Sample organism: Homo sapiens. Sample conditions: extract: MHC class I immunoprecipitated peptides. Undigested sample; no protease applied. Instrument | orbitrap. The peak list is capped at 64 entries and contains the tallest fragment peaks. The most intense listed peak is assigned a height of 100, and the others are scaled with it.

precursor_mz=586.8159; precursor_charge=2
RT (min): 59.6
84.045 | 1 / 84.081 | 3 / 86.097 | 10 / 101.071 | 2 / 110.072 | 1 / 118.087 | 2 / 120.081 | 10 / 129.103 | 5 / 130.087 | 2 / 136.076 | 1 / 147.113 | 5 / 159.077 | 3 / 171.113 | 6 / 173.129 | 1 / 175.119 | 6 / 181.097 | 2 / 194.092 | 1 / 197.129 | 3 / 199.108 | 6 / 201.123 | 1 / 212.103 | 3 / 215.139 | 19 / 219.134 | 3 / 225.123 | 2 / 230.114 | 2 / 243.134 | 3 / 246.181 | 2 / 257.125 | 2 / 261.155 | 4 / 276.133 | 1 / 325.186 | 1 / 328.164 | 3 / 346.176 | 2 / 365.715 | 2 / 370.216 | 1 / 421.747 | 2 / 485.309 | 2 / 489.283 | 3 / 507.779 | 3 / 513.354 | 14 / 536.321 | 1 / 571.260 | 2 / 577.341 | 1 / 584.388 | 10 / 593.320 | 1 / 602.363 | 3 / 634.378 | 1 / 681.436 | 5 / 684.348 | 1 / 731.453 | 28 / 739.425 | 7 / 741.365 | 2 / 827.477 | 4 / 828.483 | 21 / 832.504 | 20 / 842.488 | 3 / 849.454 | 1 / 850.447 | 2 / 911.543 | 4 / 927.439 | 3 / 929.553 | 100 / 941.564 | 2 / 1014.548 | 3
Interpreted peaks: 147.113 -> y1; 246.181 -> y2; 489.283 -> y4; 602.363 -> y5; 739.425 -> y6; 370.216 -> y6(2+); 1014.548 -> y8; 507.779 -> y8(2+); 159.077 -> b2; 571.260 -> b5; 684.348 -> b6; 741.365 -> b7; 927.439 -> b8; 129.103 -> y1-H2O; 130.087 -> y1-NH3; 850.447 -> y7-NH3; 84.045 -> immonium Q-NH3; 84.081 -> immonium K-NH3; 86.097 -> immonium L/I; 101.071 -> immonium Q; 110.072 -> immonium H; 120.081 -> immonium F
Putative peptide: SAFQHLGWVK
Confidence in the match: 99%
Modified residues: none
Chemical formula: C56H81N15O13
Theoretical neutral mass: 1171.6138 Da
Precursor error: +2.9 ppm
Share of listed intensity explained: 20%
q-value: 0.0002
Protein match: Glutathione S-transferase 3, mitochondrial (MGST3, O14880)
Residues: 132-141
Organism: Homo sapiens
Order taken from the database: S1-A2, F3-Q4